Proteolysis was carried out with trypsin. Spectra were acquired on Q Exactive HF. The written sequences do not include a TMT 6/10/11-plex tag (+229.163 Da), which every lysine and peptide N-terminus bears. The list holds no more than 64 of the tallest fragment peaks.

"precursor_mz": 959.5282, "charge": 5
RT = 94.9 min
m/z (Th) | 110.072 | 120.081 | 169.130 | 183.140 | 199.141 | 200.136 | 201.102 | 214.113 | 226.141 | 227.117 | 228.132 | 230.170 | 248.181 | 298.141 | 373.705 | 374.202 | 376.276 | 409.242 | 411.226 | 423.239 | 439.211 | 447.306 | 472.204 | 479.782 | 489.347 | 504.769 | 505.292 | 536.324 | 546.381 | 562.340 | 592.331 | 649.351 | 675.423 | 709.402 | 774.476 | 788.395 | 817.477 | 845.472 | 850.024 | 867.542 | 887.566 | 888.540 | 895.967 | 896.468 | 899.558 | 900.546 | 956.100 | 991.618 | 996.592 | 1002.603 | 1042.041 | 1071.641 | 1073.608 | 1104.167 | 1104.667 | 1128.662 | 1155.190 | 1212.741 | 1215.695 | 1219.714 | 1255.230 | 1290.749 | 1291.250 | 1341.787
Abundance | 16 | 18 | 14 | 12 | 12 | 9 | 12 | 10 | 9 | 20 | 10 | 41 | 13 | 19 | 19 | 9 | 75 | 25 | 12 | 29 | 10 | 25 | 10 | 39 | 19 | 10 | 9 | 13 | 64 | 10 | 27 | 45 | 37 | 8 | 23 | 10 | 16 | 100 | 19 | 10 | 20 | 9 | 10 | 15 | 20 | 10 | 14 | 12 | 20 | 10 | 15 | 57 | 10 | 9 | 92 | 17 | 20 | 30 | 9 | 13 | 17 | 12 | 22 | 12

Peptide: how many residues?
Residues: 40.

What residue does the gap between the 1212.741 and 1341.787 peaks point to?
The residue mass of glutamate (E) is 129.043, which matches the gap of 129.046.

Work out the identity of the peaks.
mz,ion
376.28,y1 +K
546.38,y3 +GI
675.42,y4 +E
1002.60,y7 +DIV
1212.74,y9 +PI
1341.79,y10 +E
850.02,y11++ +K
899.56,y12++ +V
956.10,y13++ +I
991.62,y14++ +A
1104.67,y16++ +PE
1155.19,y17++ +T
1219.71,y18++ +E
1255.23,y19++ +A
1290.75,y20++ +A
592.33,b3 +SFQ
649.35,b4 +G
845.47,b6 +PV
1071.64,b8 +LI
1128.66,b9 +G
1215.70,b10 +S
817.48,a6
228.13,int NI
298.14,int PEA
411.23,int PEAI
472.20,int NIED
120.08,Imm-F
230.17,cleaved tag
1291.25,y20++ isotope

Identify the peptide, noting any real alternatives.
SFQGPVLIGSSQGGVNIEDVAAETPEAIVKEPIDIVEGIK (confidence 99%)